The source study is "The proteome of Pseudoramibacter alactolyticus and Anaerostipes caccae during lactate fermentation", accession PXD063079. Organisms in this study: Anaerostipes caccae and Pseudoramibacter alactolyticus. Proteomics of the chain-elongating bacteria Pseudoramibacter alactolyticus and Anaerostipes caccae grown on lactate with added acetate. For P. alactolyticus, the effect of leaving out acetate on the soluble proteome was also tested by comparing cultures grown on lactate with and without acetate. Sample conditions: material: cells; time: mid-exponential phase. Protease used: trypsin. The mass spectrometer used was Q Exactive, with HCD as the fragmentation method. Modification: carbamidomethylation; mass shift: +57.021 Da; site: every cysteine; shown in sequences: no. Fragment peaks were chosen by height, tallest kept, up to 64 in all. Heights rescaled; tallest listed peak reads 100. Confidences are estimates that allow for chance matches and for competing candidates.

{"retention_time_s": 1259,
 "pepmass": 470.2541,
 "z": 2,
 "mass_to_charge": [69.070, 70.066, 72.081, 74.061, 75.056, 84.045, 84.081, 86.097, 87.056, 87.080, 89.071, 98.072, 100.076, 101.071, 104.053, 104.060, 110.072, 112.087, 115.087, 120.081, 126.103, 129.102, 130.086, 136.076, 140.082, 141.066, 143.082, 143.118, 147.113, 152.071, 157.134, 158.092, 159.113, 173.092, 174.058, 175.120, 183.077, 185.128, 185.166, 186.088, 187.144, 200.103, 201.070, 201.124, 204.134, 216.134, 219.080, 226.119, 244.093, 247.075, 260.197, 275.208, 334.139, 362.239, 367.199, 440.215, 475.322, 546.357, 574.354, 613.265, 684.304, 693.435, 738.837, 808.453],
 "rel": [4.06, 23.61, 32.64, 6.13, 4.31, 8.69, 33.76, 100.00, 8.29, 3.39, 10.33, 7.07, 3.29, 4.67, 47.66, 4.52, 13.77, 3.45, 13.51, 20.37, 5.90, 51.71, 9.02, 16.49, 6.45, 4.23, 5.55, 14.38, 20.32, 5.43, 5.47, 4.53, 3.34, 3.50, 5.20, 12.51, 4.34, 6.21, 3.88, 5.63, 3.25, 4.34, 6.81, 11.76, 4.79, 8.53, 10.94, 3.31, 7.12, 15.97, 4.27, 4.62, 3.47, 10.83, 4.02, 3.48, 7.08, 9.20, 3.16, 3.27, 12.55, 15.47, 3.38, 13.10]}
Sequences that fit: {"MDFALSKK": "firm"}
Formula: C42H70N10O12S
Error: +4.4 ppm
Share of listed intensity explained: 52%
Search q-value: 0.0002
Source protein: Acyl-CoA dehydrogenase, C-terminal domain protein (ANACAC_00253, B0M9N1)
Location: 1-8
Protein's organism: Anaerostipes caccae
Observed mass: 938.494 Da
Annotated peaks:
| m/z | ion |
|---|---|
| 84.081 | immonium K-NH3 |
| 86.097 | immonium L/I |
| 104.053 | immonium M |
| 120.081 | immonium F |
| 129.102 | y1-H2O |
| 130.086 | y1-NH3 |
| 147.113 | y1 |
| 219.080 | a2 |
| 247.075 | b2 |
| 275.208 | y2 |
| 334.139 | DFA internal |
| 362.239 | y3 |
| 475.322 | y4 |
| 546.357 | y5 |
| 693.435 | y6 |
| 808.453 | y7 |